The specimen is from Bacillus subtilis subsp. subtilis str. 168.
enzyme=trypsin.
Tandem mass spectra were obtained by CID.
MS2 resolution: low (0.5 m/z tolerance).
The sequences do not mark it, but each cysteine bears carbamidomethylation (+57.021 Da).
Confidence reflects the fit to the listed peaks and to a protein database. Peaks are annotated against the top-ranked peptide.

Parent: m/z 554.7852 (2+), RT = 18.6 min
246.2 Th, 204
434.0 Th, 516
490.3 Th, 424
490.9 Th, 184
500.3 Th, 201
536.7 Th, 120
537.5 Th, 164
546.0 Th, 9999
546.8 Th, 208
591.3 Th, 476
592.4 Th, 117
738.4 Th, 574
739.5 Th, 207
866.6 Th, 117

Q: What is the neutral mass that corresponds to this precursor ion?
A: 1107.556 Da, where the mass equals 2 times (m/z − 1.00728).

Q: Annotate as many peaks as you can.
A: 246.2: y(2), 591.3: y(5), 738.4: y(6), 434.0: y(7)++, 500.3: b(4)-H2O, 546.0: precursor-H2O++, 592.4: y(5) isotope, 739.5: y(6) isotope

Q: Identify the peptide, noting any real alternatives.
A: EIKFSEEAR
Estimated probability: 0.99

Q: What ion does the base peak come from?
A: The signal at m/z 546.0 corresponds to precursor-H2O++, namely the whole peptide after loss of water.

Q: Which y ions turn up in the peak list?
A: y2, y5, y6 and y7.

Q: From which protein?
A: Chaperonin GroEL (groEL, P28598), residues 4 to 12.